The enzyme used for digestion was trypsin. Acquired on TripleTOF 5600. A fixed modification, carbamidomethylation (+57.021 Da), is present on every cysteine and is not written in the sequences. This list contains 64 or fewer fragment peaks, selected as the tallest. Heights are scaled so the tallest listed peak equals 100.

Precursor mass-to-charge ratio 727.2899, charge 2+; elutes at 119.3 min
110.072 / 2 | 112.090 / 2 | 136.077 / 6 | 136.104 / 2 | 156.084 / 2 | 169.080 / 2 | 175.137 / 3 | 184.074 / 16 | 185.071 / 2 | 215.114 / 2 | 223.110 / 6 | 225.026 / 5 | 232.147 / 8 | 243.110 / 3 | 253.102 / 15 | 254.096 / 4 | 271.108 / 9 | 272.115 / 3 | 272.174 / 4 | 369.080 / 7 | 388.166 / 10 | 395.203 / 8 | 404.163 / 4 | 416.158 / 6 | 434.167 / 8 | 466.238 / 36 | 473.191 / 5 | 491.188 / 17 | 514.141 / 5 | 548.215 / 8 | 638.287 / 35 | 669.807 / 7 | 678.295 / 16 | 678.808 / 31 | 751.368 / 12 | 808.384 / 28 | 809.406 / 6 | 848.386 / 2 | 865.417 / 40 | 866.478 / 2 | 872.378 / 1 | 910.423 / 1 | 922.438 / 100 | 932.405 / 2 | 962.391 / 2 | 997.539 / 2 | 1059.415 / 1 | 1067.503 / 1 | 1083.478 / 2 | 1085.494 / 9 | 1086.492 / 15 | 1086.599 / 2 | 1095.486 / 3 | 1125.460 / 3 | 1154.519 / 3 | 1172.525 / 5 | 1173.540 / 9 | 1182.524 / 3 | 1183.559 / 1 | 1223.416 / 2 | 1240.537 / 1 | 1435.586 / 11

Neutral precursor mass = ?
By the relation M = (m/z − 1.00728) × 2, M is 1452.565 Da.

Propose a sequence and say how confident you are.
1. S(ph)GGSYGGGLGDAYGR (confidence 0.95)

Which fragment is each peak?
- 395.203: y3
- 466.238: y4
- 638.287: y6
- 751.368: y7
- 808.384: y8
- 865.417: y9
- 922.438: y10
- 1085.494: y11
- 1172.525: y12
- 225.026: b2
- 369.080: b4
- 215.114: y2-NH3
- 848.386: y9-NH3
- 1154.519: y12-H2O
- 184.074: b3-H3PO4
- 434.167: b5-H3PO4
- 491.188: b6-H3PO4
- 678.295: p-H3PO4(2+)
- 136.077: imm Y

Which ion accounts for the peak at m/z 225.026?
The peak at m/z 225.026 is the ion b2, which here means the first 2 residues (SG), charge 1+.

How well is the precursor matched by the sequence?
Calculated m/z 727.2908 implies an error of -1.3 ppm.

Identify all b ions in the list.
b2 and b4.